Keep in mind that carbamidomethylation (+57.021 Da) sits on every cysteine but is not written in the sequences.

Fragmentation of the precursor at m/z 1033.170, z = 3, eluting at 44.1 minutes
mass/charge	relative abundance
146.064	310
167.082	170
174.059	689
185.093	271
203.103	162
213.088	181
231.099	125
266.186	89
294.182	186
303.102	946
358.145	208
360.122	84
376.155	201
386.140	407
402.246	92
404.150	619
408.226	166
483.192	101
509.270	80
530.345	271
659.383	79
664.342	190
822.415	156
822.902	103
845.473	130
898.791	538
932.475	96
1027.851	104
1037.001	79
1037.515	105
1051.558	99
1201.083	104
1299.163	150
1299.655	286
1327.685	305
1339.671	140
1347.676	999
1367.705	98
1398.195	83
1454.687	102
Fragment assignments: 402.246 is y3 +NLR | 530.345 is y4 +K | 659.383 is y5 +E | 845.473 is y6 +W | 1327.685 is y10 | 664.342 is y10^2 | 822.415 is y13^2 +TSQ | 1037.001 is y17^2 | 1201.083 is y20^2 +NTI | 1299.163 is y22^2 +PV | 1347.676 is y23^2 +P | 898.791 is y23^3 | 1398.195 is y24^2 +T | 932.475 is y24^3 | 174.059 is b1 +[Acetyl]-M | 303.102 is b2 +E | 404.150 is b3 +T | 1339.671 is b12 | 1454.687 is b13 +D | 386.140 is b3-H2O | 483.192 is b4-H2O | 146.064 is a1 | 376.155 is a3 | 203.103 is internal ET-CO | 213.088 is internal ET-H2O | 231.099 is internal ET | 294.182 is internal PPV | 408.226 is internal PPVN | 509.270 is internal PPVNT | 1299.655 is y22^2+i
Likeliest peptide: [Acetyl]-METPPVNTIGEKDTSQPQQEWEKNLR (almost certain, 99%)
PTMs: acetylation on the N-terminus
Molecular formula: C132H209N37O47S
Matched intensity: 86%

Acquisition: The biological source of the sample is Homo sapiens. Digest: trypsin. Fragmentation method: HCD.